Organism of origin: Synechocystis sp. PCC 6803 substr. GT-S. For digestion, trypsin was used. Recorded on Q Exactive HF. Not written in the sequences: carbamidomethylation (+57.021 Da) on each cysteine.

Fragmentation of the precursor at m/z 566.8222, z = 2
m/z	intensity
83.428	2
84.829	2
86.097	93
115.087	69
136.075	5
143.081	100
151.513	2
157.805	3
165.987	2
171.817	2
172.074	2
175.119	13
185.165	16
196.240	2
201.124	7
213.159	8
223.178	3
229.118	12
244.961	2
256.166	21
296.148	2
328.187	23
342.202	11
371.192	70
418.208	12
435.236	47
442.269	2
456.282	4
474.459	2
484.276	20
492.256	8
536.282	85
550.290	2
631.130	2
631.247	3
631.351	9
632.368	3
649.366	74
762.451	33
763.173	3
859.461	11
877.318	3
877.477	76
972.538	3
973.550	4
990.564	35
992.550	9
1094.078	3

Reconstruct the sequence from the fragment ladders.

The neutral mass is 1131.630 Da for the 2+ precursor at m/z 566.8222.

y ladder (C-terminus first), start = water + proton (19.018):
y1 175.119: +156.101 = R
y3 435.236: +260.117 = maybe L/I + M(+15.99), or P + Y; order not shown
y4 536.282: +101.046 = T
y5 649.366: +113.084 = L/I
y6 762.451: +113.085 = L/I
y7 877.477: +115.026 = D
y8 990.564: +113.087 = L/I
MH+ minus the last y ion: 142.07 = a mass that would fit A + A

b series from the N-terminal end, starting value H+ (1.007):
b? 143.081: +142.074 = a mass that would fit A + A
b? 256.166: +113.085 = L/I
b? 371.192: +115.026 = D
b? 484.276: +113.084 = L/I

That gives [gap 142.074]LDLLT[gap 260.117]R; these steps do not settle the rest. Each L may be isoleucine.

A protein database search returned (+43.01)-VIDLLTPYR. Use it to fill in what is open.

The gap of 142.074 is (+43.01)-V, calculated 142.074.
The gap of 260.117 is PY, calculated 260.116.
Total: 1131.629 Da calculated, 1131.630 Da from the precursor.

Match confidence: very likely
Peaks accounted for:
y1: 175.12
y3: 435.24
y4: 536.28
y5: 649.37
y6: 762.45
y7: 877.48
y8: 990.56
b1: 143.08
b2: 256.17
b3: 371.19
b4: 484.28
y3-NH3: 418.21
y5-H2O: 631.35
y7-H2O: 859.46
a1: 115.09
a4: 456.28
int. ID-CO: 201.12
int. ID: 229.12
int. IDL: 342.20
L/I immonium: 86.10
Y immonium: 136.08